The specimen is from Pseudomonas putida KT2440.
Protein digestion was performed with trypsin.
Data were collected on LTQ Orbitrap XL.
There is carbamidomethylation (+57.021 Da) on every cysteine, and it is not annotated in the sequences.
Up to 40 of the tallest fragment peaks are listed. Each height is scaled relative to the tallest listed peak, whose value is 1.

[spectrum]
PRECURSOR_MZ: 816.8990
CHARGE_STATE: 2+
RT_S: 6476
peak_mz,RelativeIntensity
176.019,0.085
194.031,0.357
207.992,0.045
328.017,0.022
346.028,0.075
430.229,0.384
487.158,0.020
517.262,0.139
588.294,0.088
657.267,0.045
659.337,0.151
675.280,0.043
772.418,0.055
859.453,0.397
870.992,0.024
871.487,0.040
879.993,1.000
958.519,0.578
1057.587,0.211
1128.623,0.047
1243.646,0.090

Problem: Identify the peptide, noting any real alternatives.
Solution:
1) ATGCDAVVSLAASPGEK (0.99)

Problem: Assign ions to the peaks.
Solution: y4 = 430.229 | b5-H2O = 487.158 | y5 = 517.262 | y6 = 588.294 | b7-H2O = 657.267 | y7 = 659.337 | b7 = 675.280 | y8 = 772.418 | y9 = 859.453 | y10 = 958.519 | y11 = 1057.587 | y12 = 1128.623 | y13 = 1243.646

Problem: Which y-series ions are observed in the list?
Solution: y4, y5, y6, y7, y8, y9, y10, y11, y12 and y13.

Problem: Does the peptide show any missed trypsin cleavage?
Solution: None.

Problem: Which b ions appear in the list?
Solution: b7.